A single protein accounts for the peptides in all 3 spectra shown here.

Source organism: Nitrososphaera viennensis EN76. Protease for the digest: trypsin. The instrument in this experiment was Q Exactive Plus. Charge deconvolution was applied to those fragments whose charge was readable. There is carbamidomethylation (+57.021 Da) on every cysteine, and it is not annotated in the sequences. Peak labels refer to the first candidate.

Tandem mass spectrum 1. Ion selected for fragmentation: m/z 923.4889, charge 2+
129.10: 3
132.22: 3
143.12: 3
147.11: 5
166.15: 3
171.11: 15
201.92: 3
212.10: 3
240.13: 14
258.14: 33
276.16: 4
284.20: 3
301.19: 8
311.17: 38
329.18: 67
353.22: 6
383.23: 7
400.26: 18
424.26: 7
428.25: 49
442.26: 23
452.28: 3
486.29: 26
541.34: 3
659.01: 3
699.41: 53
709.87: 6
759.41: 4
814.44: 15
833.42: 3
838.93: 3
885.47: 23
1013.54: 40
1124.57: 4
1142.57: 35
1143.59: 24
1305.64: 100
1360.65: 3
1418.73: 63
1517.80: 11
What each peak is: 147.11 [y1] | 276.16 [y2] | 486.29 [y4] | 699.41 [y6] | 814.44 [y7] | 885.47 [y8] | 1013.54 [y9] | 1305.64 [y11] | 1418.73 [y12] | 709.87 [y12 2+] | 1517.80 [y13] | 759.41 [y13 2+] | 171.11 [b2] | 258.14 [b3] | 329.18 [b4] | 428.25 [b5] | 541.34 [b6] | 129.10 [y1-H2O] | 1124.57 [y10-H2O] | 240.13 [b3-H2O] | 311.17 [b4-H2O] | 143.12 [a2] | 301.19 [a4] | 400.26 [a5] | 284.20 [internal AVL]
Candidate peptides:
1. VASAVLYEQADGRPLEK (prob. 0.99)

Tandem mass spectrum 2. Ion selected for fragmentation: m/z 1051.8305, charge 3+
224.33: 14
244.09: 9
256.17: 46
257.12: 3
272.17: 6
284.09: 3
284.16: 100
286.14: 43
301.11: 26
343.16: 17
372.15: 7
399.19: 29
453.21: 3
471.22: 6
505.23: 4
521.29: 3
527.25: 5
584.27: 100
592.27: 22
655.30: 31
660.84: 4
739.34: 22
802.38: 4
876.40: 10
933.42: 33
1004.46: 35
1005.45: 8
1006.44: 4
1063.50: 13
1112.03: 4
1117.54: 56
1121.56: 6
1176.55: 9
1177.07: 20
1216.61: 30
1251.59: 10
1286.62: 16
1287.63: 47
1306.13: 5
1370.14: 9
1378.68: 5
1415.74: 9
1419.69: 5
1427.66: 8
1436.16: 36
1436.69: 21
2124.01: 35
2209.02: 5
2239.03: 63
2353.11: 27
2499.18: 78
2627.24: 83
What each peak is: 505.23 [y4] | 592.27 [y5] | 739.34 [y6] | 876.40 [y7] | 933.42 [y8] | 1004.46 [y9] | 1117.54 [y10] | 1216.61 [y11] | 1287.63 [y12] | 1415.74 [y13] | 2124.01 [y19] | 2239.03 [y20] | 1176.55 [y21 2+] | 2499.18 [y22] | 2627.24 [y24] | 284.16 [b3] | 399.19 [b4] | 527.25 [b5] | 584.27 [b6] | 655.30 [b7] | 802.38 [b8] | 256.17 [a3] | 244.09 [internal DQ] | 257.12 [internal QGA] | 286.14 [internal AVD] | 301.11 [internal DQG] | 343.16 [internal VDQ] | 372.15 [internal DQGA]
Candidate peptides:
1. (ac)-AAVDQGAFLDSFTDEEKAVLAGHFSNTDR (prob. 0.99)

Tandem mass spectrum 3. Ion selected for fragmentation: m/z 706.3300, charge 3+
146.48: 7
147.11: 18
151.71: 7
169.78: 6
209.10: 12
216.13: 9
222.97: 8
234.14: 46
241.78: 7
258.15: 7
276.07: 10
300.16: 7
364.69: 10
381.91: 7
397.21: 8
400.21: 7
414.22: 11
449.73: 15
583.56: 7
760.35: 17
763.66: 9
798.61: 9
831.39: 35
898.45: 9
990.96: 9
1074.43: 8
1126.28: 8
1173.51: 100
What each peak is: 147.11 [y1] | 234.14 [y2] | 397.21 [y3] | 760.35 [y6] | 831.39 [y7] | 209.10 [b2] | 414.22 [b7 2+] | 898.45 [b8] | 449.73 [b8 2+] | 1173.51 [b10] | 216.13 [y2-H2O] | 276.07 [internal CD] | 300.16 [internal DLA]
Candidate peptides:
1. HADRYIAACDLAFDTYSK (prob. 0.99)

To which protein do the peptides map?
Putative thymidylate synthase ThyX (thyX, A0A060HC10).

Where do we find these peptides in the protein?
AAVDQGAFLDSFTDEEKAVLAGHFSNTDR (2-30), HADRYIAACDLAFDTYSK (150-167), VASAVLYEQADGRPLEK (338-354).

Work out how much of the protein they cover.
Sequence coverage is 12% (64 of 552 residues).